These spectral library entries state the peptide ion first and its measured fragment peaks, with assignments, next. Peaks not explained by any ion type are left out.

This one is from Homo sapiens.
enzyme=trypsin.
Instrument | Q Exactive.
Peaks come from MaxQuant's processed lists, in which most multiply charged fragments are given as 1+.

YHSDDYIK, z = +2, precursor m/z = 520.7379
147.113	25	y1
225.098	2	int(HS)
260.195	9	y2
273.133	18	a2
301.129	60	b2
318.092	16	int(SDD)
423.259	9	y3
455.153	8	int(HSDD)
481.156	9	int(SDDY)
538.286	3	y4
600.203	11	b5-H2O
618.213	25	b5
740.351	100	y6
753.283	8	a6
763.260	7	b6-H2O
781.278	23	b6
859.396	14	y7-H2O
877.402	59	y7
Match confidence: 0.99

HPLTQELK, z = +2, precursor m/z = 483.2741
147.112	15	y1
183.148	7	int(PL-CO)
211.143	3	int(PL)
212.103	1	int(TQ-H2O)
230.112	3	int(TQ)
235.119	16	b2
240.097	2	int(QE-H2O)
258.106	2	int(QE)
260.195	18	y2
330.192	13	b3-H2O
359.154	6	int(TQE)
449.252	2	b4
559.298	3	b5-H2O
569.290	10	int(PLTQE)
618.343	12	y5
682.373	3	int(PLTQEL)
688.337	20	b6-H2O
706.351	14	b6
731.427	18	y6
801.417	3	b7-H2O
828.478	100	y7
965.539	36	parent
Match confidence: 0.99

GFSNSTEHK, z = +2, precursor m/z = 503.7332
147.112	11	y1
177.102	100	a2
205.096	27	b2
266.157	6	y2-H2O
284.170	14	y2
393.178	11	y7-NH3 2+
514.252	7	y4
601.290	24	y5
715.338	13	y6
784.358	8	y7-H2O
785.349	10	y7-NH3
802.362	73	y7
Match confidence: 0.99

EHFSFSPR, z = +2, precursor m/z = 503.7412
175.119	18	y1
239.114	5	a2
245.129	3	y4-NH3 2+
249.098	48	b2-H2O
255.144	10	y2-NH3
267.108	38	b2
272.171	10	y2
359.203	8	y3
396.167	7	b3-H2O
414.175	12	b3
506.271	11	y4
593.303	56	y5
740.371	100	y6
877.430	20	y7
Match confidence: 0.99

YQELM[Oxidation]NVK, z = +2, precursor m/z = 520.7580
147.111	16	y1
262.084	8	int(M[Oxidation]N)
275.102	17	b2-NH3
292.127	30	b2
360.222	15	y3
430.218	8	y7-H2O 2+
507.258	8	y4
556.345	7	y5-CH4SO
620.343	18	y5
685.382	40	y6-CH4SO
731.373	6	y6-H2O
749.384	100	y6
860.417	35	y7-NH3
877.435	5	y7
Match confidence: 0.99